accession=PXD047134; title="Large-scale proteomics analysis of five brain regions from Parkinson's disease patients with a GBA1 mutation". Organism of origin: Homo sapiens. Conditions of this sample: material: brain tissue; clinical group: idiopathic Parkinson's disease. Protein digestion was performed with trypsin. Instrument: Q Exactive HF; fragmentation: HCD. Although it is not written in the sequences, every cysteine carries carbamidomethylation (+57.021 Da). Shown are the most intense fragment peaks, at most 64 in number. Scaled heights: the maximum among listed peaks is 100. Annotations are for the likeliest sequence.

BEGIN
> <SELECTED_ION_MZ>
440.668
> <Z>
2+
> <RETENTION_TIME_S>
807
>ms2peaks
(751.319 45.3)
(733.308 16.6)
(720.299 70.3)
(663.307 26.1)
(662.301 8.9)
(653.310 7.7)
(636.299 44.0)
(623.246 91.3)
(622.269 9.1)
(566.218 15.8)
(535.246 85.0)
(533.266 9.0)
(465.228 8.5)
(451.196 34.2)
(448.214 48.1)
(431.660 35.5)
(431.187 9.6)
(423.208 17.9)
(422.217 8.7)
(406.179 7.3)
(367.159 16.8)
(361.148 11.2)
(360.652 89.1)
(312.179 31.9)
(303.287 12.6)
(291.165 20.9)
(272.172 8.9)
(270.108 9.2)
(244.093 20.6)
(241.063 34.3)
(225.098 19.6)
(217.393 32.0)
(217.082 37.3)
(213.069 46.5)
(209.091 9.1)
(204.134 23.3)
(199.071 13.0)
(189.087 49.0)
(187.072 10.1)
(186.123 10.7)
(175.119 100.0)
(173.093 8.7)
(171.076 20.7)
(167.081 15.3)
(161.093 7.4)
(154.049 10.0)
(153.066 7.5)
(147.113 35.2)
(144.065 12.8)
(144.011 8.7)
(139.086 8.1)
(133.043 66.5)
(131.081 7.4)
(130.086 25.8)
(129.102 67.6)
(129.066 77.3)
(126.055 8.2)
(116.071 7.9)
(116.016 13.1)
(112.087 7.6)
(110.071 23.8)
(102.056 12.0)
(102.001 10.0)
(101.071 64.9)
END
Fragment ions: y6 (623.246), y7^2 (360.652), y7 (720.299), y1-H2O (129.102), a1 (133.043), precursor-H2O^2 (431.660), y1 (147.113), y4 (451.196), y1-NH3 (130.086), y2 (204.134), y3 (291.165), y5 (566.218), y2-H2O (186.123), internal PGD (270.108)
Shortlist:
1. CPGDCSGK, 0.99
Modified residues: only the fixed ones | Elemental formula: C32H53N11O14S2 | Matched intensity: 34% | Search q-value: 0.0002 | Species: Homo sapiens | Neutral mass: 879.321 Da